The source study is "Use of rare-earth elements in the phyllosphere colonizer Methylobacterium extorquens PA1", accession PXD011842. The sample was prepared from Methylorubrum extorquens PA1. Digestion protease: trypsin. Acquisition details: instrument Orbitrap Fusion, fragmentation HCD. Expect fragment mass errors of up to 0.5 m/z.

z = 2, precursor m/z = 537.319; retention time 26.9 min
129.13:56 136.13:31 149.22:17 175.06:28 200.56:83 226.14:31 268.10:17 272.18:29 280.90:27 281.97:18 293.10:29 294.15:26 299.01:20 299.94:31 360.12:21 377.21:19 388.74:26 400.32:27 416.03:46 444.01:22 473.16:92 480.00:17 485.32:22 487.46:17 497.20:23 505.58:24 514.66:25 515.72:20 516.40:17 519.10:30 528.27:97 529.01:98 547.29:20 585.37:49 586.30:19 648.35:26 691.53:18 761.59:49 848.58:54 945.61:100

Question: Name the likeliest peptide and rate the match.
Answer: KPSLSALTTR, 99%

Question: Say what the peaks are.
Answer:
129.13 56 ?
136.13 31 ?
149.22 17 ?
175.06 28 y1+
200.56 83 ?
226.14 31 b2+
268.10 17 ?
272.18 29 ?
280.90 27 ?
281.97 18 ?
293.10 29 ?
294.15 26 ?
299.01 20 ?
299.94 31 ?
360.12 21 y3-NH3+
377.21 19 y3+
388.74 26 ?
400.32 27 ?
416.03 46 ?
444.01 22 ?
473.16 92 ?
480.00 17 ?
485.32 22 a5+
487.46 17 ?
497.20 23 ?
505.58 24 ?
514.66 25 ?
515.72 20 ?
516.40 17 ?
519.10 30 ?
528.27 97 p-H2O++
529.01 98 ?
547.29 20 ?
585.37 49 ?
586.30 19 ?
648.35 26 y6+
691.53 18 ?
761.59 49 y7+
848.58 54 y8+
945.61 100 y9+

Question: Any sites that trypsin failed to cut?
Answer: None present.